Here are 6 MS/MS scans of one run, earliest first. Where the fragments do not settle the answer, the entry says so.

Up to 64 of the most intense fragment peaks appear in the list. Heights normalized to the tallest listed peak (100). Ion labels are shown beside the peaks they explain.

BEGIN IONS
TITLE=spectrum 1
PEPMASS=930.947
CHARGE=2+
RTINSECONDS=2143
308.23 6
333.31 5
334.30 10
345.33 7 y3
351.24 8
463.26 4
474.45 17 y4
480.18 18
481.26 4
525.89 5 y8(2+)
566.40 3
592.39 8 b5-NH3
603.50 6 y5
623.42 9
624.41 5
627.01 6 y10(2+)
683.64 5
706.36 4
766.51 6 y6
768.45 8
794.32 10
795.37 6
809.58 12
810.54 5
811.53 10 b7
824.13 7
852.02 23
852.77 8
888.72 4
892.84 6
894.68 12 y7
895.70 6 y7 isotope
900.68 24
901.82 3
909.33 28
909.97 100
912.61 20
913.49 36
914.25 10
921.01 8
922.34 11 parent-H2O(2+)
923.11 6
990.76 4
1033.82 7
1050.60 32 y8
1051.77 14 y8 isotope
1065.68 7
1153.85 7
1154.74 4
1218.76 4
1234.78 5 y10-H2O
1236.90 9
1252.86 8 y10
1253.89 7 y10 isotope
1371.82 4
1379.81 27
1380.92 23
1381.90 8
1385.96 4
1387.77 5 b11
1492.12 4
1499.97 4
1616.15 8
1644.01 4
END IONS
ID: (+43.01)-HIAEDSDRKYEEVAR (moderate, 80%)
Neutral mass: 1859.879 Da

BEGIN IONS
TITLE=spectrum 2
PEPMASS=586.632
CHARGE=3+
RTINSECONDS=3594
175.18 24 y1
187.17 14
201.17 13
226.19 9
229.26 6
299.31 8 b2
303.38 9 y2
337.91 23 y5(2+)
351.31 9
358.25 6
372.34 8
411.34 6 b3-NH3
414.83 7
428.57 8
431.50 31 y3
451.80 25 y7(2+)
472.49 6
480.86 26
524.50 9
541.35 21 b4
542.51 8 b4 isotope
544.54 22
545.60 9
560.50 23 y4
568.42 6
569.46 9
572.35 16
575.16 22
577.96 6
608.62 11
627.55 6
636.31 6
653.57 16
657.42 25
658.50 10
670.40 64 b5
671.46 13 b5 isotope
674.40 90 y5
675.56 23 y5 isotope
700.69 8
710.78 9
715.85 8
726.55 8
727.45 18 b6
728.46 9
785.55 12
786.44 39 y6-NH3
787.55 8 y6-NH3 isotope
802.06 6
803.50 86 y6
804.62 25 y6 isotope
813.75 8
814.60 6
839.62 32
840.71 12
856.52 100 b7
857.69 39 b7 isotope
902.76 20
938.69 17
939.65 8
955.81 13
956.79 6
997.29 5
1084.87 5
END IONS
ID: (+43.01)-VRELEGEVENEQKR (high, 90%)
Chemical formula: C71H120N24O28 | Intensity explained: 59% | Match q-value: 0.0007 | Neutral mass: 1756.874 Da

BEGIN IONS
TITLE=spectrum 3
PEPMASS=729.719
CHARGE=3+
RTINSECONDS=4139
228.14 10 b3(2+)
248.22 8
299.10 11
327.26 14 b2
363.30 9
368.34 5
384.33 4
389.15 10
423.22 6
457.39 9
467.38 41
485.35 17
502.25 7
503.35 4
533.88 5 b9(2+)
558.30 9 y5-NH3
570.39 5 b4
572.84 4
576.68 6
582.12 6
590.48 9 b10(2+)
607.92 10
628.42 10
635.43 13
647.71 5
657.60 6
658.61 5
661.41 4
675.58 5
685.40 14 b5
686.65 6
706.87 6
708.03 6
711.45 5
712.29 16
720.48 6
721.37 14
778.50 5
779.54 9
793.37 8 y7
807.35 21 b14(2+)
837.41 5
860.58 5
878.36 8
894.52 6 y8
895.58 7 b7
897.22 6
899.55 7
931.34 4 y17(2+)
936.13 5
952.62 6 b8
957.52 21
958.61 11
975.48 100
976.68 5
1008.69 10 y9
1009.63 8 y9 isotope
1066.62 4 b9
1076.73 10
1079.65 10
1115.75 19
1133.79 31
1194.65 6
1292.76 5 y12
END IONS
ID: (+57.02)-LRKDDPIGNLNTAFEVAEK (low, 55%) or LRK(+57.02)DDPIGNLNTAFEVAEK (very low, 10%)
Neutral mass: 2186.135 Da

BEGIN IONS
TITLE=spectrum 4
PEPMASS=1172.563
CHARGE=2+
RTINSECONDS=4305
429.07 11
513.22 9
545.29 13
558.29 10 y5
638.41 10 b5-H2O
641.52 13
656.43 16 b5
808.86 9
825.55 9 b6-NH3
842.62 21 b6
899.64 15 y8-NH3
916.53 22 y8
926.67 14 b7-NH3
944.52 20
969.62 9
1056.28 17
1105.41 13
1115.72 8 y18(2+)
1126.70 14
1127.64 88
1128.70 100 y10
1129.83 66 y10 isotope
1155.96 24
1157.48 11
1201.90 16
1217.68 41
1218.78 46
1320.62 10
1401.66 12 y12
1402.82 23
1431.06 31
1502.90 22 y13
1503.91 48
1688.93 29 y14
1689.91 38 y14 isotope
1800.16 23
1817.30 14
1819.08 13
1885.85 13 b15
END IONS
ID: NYLHQWTC(+57.02)LPDQN(+0.98)DVIQAK (low, 60%) or NYLHQWTC(+57.02)LPDQ(+0.98)NDVIQAK (very low, 30%)
Source protein: Nebulin (Neb, A0A571BF58) | Neutral mass: 2343.111 Da

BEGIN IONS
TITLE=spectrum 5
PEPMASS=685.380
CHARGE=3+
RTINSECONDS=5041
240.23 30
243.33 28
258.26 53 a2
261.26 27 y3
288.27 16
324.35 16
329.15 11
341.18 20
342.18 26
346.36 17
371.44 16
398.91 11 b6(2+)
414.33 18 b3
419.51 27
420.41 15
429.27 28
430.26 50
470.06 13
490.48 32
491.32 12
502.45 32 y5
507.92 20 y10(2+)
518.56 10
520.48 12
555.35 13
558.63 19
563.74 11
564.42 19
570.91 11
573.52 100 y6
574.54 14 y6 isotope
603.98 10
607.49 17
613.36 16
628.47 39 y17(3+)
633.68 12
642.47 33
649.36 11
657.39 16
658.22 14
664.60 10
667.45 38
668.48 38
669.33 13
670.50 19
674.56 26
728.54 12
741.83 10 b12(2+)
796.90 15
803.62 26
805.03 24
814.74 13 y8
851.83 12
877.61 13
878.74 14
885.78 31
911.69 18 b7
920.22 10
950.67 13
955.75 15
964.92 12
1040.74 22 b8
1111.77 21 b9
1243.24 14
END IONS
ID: (+57.02)-DLQLRLDEAEQLALKGGK (low, 50%) or D(+57.02)LQLRLDEAEQLALKGGK (very low, 5%) or DLQLRLD(+57.02)EAEQLALKGGK (very low, 5%)
Neutral mass: 2053.118 Da

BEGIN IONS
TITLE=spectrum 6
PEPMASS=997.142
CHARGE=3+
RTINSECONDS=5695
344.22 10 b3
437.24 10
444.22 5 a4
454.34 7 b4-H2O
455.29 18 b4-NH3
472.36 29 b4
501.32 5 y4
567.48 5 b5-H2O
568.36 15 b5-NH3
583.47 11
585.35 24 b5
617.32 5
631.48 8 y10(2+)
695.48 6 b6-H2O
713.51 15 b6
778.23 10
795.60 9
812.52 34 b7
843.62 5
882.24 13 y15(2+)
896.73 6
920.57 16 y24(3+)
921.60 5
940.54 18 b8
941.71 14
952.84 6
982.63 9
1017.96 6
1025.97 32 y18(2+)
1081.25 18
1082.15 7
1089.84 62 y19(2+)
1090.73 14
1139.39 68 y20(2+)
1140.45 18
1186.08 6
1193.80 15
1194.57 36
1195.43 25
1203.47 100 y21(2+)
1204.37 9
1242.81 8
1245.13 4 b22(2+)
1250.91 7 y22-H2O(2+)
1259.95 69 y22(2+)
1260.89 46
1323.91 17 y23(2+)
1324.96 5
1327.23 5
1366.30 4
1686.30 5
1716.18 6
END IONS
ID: N(+0.98)DLQLQVQSEADSLADAEERC(+57.02)DQLIK (moderate, 80%) or NDLQ(+0.98)LQVQSEADSLADAEERC(+57.02)DQLIK (very low, 5%)
Source protein: Myosin-1 (Myh1, Q5SX40) | Location: 892-917 | Neutral mass: 2988.404 Da

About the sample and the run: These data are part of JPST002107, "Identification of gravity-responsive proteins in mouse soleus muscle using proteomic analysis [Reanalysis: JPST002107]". Sample origin: Mus musculus. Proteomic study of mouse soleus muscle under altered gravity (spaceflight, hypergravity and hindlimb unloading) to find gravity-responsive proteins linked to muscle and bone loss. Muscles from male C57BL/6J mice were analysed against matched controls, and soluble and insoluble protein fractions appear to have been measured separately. The protease here was trypsin. MS2 spectra: CID, acquired on LTQ Orbitrap Elite. Expect fragment mass errors of up to 0.5 m/z.